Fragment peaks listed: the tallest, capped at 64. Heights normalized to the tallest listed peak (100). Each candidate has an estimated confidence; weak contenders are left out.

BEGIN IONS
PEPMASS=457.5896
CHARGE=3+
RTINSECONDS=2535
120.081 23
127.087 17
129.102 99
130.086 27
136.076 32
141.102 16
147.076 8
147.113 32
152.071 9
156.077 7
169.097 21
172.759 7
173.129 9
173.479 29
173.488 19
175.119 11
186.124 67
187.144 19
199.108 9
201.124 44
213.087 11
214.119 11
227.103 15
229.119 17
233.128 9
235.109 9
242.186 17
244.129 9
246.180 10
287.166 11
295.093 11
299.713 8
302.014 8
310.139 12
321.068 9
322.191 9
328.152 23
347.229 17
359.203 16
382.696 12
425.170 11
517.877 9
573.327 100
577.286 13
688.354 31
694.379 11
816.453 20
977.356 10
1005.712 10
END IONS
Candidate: NVDILKDPETVK
Match confidence: 0.99
Other candidates: nothing close
Precursor error: +1.2 ppm; Share of listed intensity explained: 48%; Cleavages seen: 7 of 11; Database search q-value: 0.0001; Protein match: Exportin-1 (XPO1, O14980); Protein positions: 675-686; Species: Homo sapiens; Precursor neutral mass: 1369.747 Da
Identified fragments: y5 573.327; y1-H2O 129.102; a2 186.124; y1 147.113; y6 688.354; y1-NH3 130.086; int(PET) 328.152; y7 816.453; y3 347.229; int(PET-H2O) 310.139; y5^2+ 287.166; b2 214.119; y2 246.180

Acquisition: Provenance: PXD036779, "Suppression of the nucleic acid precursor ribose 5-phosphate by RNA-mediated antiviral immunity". Sample species: Homo sapiens. Recorded for this sample: strain: HEK293 (PKR suppressed); material: cells; time: 48 h after transfection; extract: GFP-Trap pull-down, tryptic digest. Digestion enzyme: trypsin. What were the spectra measured on? Orbitrap Fusion.